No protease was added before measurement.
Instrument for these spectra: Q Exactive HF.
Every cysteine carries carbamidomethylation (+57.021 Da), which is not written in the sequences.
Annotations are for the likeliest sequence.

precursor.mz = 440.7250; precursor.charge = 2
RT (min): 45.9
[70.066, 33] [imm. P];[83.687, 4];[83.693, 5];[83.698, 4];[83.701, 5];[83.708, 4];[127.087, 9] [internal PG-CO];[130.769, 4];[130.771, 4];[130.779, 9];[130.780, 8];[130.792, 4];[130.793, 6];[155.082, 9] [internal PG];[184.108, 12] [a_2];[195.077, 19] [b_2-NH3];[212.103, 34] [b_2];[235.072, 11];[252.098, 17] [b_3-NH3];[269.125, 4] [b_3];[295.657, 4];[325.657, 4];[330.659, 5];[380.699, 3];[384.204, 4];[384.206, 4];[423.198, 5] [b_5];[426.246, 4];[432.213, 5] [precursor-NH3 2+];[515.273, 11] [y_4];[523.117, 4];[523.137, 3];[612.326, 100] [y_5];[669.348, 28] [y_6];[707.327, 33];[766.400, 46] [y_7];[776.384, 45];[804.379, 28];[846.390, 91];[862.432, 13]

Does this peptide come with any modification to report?
The answer is no.

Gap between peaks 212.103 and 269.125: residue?
Here the gap is 57.022, a match for glycine (G) with its residue mass of 57.021.

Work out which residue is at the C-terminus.
Tryptophan, i.e. W.

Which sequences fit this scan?
NPGPGPRW (0.99)

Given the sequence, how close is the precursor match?
The error is +0.4 ppm, given a calculated m/z of 440.7248.

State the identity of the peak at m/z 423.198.
m/z 423.198 is assigned as b_5, that is, the first 5 residues (NPGPG), charge 1+.